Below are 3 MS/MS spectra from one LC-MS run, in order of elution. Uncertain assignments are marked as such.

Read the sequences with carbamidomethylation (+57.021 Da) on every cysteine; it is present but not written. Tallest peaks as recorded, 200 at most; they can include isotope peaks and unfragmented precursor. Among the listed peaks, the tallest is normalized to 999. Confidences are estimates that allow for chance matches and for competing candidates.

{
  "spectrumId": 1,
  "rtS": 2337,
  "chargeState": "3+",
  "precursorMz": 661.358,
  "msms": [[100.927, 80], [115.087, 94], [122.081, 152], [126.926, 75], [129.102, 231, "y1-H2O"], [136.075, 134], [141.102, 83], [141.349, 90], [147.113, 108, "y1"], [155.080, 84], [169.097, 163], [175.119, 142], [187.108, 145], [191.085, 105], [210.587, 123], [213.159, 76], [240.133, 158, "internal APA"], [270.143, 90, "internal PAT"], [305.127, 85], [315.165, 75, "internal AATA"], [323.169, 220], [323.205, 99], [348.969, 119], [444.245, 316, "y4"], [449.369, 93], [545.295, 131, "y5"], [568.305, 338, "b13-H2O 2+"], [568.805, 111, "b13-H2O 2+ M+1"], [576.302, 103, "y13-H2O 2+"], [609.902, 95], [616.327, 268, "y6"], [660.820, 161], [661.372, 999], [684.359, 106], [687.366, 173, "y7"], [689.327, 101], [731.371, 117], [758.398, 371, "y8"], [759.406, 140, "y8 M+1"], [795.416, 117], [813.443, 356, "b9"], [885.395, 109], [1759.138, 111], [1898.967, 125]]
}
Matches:
1. KAPATATATPAATAAAATPAEK, good, 90%
Mods: none
Elemental formula: C85H144N24O30
Theoretical neutral mass: 1981.0480 Da
Observed mass: 1981.052 Da
Order not fixed by the main ion series: K1-T9, P10-A14, P19-E21

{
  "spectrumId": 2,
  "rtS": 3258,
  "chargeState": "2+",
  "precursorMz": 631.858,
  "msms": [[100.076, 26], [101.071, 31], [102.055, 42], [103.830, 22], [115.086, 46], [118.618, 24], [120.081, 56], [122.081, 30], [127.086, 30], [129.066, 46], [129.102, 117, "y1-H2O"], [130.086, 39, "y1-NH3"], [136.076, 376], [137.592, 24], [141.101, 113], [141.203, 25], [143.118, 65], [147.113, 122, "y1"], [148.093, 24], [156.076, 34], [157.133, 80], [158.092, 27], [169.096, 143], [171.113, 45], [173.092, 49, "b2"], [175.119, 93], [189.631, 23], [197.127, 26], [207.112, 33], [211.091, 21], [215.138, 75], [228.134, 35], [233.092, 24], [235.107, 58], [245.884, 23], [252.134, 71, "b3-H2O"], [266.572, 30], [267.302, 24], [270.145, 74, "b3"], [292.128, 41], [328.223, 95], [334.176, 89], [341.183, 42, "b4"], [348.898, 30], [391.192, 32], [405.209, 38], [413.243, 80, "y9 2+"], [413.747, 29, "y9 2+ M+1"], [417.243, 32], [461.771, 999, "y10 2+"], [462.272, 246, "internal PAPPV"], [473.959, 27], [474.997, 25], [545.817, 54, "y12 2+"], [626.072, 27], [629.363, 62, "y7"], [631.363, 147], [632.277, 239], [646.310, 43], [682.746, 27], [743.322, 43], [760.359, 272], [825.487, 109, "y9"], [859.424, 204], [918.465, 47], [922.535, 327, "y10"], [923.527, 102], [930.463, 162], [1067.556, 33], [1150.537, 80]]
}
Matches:
1. ATPAPPVGPALGSK, fair, 75%
Observed mass: 1261.701 Da
Likely also present: LGYAVNNDLER (2+), giving 171.113 = b2; 175.119 = y1; 334.176 = b3; 417.243 = y3; 760.359 = y6; 859.424 = y7; 930.463 = y8

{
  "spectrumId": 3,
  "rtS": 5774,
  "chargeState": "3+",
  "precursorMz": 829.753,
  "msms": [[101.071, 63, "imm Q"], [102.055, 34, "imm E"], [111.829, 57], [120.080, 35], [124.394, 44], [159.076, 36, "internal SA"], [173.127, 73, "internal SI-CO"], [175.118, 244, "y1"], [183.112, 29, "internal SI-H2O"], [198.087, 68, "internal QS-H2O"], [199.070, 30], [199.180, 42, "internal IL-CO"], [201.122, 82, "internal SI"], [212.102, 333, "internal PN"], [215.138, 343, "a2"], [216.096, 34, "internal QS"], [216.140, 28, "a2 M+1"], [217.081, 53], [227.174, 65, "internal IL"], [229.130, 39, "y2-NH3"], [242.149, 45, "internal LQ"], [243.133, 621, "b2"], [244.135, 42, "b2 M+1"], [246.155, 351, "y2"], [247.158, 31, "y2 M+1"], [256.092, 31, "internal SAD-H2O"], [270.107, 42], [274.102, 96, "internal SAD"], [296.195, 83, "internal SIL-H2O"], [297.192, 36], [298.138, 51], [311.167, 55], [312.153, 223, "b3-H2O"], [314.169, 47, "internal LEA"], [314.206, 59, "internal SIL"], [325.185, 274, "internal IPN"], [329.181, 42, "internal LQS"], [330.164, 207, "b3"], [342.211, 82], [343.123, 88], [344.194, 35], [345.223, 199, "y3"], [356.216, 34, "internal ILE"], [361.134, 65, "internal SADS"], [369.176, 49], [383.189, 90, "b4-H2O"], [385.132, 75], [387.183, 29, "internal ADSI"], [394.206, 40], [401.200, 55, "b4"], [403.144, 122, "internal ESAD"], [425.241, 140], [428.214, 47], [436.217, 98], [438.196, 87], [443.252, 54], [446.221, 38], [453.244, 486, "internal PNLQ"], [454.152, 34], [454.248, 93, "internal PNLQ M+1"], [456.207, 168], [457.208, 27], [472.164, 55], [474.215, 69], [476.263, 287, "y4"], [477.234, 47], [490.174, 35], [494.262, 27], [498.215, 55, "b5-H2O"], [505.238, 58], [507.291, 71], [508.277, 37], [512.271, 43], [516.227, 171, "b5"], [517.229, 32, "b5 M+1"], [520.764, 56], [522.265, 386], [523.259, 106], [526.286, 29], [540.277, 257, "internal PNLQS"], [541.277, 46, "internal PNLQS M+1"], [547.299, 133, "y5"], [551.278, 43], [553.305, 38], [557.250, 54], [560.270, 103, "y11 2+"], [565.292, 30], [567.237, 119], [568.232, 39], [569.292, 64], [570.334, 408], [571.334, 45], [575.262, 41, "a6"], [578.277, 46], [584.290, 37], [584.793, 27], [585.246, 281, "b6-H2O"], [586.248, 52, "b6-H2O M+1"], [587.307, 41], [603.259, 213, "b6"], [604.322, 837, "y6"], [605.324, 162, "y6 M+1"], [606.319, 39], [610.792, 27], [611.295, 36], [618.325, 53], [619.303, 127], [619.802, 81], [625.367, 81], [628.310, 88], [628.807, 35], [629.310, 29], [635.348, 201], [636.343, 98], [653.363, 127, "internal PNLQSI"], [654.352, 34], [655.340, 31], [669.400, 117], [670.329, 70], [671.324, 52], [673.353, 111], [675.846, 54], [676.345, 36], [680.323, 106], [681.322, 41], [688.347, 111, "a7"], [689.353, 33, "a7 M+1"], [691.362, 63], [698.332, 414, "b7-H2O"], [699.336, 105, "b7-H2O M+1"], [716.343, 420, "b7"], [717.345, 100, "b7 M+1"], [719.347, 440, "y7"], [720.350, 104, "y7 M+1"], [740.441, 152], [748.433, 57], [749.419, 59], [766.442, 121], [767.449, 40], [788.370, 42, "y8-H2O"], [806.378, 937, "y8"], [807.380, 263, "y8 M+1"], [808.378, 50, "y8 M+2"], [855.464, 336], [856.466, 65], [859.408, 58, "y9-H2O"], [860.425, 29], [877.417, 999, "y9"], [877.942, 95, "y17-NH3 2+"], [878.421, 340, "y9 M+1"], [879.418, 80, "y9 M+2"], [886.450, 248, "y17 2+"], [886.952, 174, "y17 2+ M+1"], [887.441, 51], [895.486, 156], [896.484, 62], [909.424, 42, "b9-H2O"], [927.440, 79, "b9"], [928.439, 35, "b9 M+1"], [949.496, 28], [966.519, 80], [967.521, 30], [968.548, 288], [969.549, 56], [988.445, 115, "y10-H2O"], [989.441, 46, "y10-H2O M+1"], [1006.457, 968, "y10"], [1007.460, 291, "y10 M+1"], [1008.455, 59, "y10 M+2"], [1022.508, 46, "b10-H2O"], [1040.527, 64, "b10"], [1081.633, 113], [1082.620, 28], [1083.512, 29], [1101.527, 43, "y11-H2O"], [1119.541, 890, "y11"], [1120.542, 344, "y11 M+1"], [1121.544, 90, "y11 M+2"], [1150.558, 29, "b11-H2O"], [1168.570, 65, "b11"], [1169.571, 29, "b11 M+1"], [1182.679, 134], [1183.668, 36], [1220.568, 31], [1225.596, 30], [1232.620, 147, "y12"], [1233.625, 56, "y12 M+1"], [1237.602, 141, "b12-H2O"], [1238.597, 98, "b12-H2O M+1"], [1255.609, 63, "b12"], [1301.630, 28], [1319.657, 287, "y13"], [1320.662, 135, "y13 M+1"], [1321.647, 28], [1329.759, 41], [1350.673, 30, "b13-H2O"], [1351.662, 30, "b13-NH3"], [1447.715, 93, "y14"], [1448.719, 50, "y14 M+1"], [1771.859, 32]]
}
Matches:
1. IESADSIPNLQSILEASDGAMVAR, firm, 99%
Mods: none
Elemental formula: C104H175N29O39S
Theoretical neutral mass: 2486.2323 Da
Observed mass: 2486.237 Da
Order not fixed by the main ion series: I1-E2, P8-N9
Likely also present: DTLFTLIDAVPAQVR (2+), giving 217.081 = b2; 477.234 = b4; 570.334 = y5; 578.277 = b5; 669.400 = y6; 691.362 = b6; 740.441 = y7; 855.464 = y8; 968.548 = y9; 1081.633 = y10; 1182.679 = y11

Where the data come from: The sample analysed here came from Marchantia polymorpha. The proteins were cleaved with trypsin. Instrument: Q Exactive Plus (fragmentation by HCD).